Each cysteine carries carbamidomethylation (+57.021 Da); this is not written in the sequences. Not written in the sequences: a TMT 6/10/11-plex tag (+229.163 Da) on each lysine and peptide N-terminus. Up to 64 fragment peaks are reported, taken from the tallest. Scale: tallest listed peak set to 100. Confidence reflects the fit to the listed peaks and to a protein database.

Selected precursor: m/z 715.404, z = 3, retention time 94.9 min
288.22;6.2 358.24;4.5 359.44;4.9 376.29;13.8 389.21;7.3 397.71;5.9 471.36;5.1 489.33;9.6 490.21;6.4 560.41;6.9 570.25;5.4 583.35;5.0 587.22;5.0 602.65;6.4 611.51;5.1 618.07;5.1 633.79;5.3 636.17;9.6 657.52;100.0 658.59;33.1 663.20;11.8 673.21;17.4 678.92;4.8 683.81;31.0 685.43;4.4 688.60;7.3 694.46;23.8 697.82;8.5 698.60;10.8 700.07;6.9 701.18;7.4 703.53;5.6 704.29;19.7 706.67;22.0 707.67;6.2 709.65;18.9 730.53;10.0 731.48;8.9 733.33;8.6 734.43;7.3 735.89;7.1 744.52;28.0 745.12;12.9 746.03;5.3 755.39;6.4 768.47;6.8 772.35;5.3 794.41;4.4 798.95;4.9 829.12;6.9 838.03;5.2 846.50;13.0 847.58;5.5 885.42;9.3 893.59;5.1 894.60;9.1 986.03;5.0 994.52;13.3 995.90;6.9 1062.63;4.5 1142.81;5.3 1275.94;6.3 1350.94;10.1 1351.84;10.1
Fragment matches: y(1) (376.29); y(5)^2 (397.71); y(2) (489.33); y(3) (560.41); b(8)^2 (611.51); y(4) (657.52); y(4) M+1 (658.59); y(10)-NH3^2 or y(10)-H2O^2 (697.82); y(10)^2 (706.67); p-H2O^3 (709.65); b(4) (733.33); b(10)^2 (744.52); y(5) (794.41); b(5) (846.50); b(5) M+1 (847.58)
Suggested sequence: QLYVLTNCEHPALK (prob. 99%)
Mods: only the fixed ones
Elemental formula: C91[13C]8H160N22[15N]2O26S
Calculated monoisotopic mass: 2143.1865 Da
Matched intensity: 41%
Cleavages seen: 8 of 13
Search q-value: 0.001

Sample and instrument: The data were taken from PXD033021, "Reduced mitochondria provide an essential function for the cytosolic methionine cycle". The origin of the sample is Paratrimastix pyriformis. Recorded for this sample: material: cells; tmt channels: differential centrifugation subcellular fractions (LOPIT). enzyme=trypsin. Fragmentation by CID; spectra measured on Orbitrap Fusion. Fragment m/z values are accurate only to about 0.5.